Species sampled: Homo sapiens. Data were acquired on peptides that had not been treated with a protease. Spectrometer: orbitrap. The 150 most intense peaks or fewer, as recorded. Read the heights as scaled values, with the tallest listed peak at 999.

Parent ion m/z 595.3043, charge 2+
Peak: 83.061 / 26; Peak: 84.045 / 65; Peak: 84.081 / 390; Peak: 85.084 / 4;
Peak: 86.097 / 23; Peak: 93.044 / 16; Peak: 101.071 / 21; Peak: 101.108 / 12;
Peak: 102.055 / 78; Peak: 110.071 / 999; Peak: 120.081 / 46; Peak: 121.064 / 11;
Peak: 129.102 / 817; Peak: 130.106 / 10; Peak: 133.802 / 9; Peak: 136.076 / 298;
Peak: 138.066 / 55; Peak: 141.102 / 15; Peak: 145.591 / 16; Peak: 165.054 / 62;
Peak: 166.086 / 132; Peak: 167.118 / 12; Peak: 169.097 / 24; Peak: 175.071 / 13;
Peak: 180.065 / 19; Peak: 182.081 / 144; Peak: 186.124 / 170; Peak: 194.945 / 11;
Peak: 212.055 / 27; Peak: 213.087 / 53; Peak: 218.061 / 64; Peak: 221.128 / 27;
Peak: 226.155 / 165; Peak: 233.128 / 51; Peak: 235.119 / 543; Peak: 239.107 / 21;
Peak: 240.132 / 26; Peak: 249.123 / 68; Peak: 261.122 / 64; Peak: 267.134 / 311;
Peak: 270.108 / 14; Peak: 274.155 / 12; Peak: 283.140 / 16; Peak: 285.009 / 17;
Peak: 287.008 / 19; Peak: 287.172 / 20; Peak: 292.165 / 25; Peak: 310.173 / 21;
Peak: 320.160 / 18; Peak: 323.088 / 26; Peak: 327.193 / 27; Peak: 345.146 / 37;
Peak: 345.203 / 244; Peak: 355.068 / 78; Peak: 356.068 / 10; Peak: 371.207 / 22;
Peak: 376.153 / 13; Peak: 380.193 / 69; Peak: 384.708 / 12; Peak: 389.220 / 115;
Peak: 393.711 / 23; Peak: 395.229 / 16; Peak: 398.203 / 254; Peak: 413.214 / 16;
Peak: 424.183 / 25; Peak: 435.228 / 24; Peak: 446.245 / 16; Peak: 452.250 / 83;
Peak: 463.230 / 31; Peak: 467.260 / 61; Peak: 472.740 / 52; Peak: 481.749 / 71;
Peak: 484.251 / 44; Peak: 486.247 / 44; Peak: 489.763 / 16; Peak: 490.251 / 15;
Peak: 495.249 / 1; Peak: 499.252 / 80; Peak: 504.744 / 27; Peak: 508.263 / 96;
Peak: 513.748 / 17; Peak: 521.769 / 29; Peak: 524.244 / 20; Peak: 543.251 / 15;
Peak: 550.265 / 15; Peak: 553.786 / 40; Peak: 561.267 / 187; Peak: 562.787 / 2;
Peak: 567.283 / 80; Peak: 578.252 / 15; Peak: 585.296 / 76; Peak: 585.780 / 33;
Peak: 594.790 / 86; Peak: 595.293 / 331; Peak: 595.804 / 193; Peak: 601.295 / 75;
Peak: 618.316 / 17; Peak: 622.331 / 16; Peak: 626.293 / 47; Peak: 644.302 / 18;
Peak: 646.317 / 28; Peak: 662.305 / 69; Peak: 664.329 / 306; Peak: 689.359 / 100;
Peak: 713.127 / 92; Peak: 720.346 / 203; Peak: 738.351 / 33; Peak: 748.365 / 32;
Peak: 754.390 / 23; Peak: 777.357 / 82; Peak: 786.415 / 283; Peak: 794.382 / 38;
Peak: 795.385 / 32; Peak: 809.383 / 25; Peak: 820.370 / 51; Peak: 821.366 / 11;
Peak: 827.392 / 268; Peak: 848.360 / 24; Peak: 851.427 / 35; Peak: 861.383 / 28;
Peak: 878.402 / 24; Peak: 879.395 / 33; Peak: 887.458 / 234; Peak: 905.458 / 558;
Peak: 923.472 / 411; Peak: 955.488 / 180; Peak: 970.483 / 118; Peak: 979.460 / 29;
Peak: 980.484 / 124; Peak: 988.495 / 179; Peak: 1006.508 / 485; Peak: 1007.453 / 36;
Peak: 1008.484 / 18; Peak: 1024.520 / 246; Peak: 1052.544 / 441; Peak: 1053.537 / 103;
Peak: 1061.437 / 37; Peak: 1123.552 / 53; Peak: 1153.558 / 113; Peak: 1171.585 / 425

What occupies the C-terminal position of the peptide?
F = phenylalanine.

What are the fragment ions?
84.081 is immonium K-NH3 | 85.084 is immonium K-NH3 13C | 101.108 is immonium K | 110.071 is immonium H | 120.081 is immonium F | 136.076 is immonium Y | 166.086 is y1 | 186.124 is internal-GK | 213.087 is internal-PD | 226.155 is internal-PK | 233.128 is internal-YP-CO | 235.119 is b2 | 249.123 is y2-H2O | 261.122 is internal-YP | 267.134 is y2 | 270.108 is internal-PDG | 287.172 is internal-GKT | 292.165 is internal-KY | 345.203 is b3-H2O | 376.153 is internal-YPD | 389.220 is internal-PKY | 395.229 is y3 | 398.203 is internal-PDGK | 435.228 is y4-NH3 | 452.250 is y4 | 499.252 is internal-PDGKT | 508.263 is b4-H2O | 567.283 is y5 | 601.295 is internal-PKYPD | 646.317 is y6-H2O | 664.329 is y6 | 720.346 is b6-H2O | 738.351 is b6 | 809.383 is y7-H2O | 827.392 is y7 | 905.458 is b8-H2O | 923.472 is b8 | 955.488 is y8 | 1006.508 is b9-H2O | 1024.520 is b9 | 1052.544 is y9

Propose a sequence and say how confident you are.
#1 HPKYPDGKTF (prob. 0.99)